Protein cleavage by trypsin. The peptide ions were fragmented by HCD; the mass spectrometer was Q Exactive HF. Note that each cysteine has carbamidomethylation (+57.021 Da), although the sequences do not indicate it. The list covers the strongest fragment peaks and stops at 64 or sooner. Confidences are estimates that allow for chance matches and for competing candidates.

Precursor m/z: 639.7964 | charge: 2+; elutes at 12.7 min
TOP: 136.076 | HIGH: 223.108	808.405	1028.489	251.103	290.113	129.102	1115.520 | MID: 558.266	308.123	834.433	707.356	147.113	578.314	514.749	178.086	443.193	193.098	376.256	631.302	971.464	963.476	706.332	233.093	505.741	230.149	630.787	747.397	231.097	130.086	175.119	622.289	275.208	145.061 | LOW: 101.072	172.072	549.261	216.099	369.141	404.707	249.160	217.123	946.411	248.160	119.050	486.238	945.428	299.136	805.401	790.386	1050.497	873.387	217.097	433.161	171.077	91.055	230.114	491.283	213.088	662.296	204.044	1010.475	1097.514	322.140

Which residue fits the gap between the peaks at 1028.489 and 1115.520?
For a gap of 87.031, the match is serine (S), with residue mass 87.032.

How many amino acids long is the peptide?
A total of 11 residues.

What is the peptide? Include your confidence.
YSGYTESDTKK [almost certain, 99%]

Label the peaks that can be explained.
129.102 (y1-H2O), 130.086 (y1-NH3), 136.076 (imm Y), 147.113 (y1), 213.088 (int TE-H2O), 223.108 (a2), 230.149 (int TK), 231.097 (int TE), 233.093 (b2-H2O), 251.103 (b2), 275.208 (y2), 290.113 (b3-H2O), 308.123 (b3), 322.140 (int GYT), 376.256 (y3), 404.707 (y7 2+), 486.238 (y8 2+), 491.283 (y4), 505.741 (y9-H2O 2+), 514.749 (y9 2+), 549.261 (y10-H2O 2+), 558.266 (y10 2+), 578.314 (y5), 630.787 (parent-H2O 2+), 707.356 (y6), 790.386 (y7-H2O), 808.405 (y7), 971.464 (y8), 1010.475 (y9-H2O), 1028.489 (y9), 1097.514 (y10-H2O), 1115.520 (y10)
Probably mixed in: SGATESGSANAVTK [z=2] - 145.061 (b2), 216.099 (b3), 248.160 (y2), 747.397 (y8), 834.433 (y9), 963.476 (y10)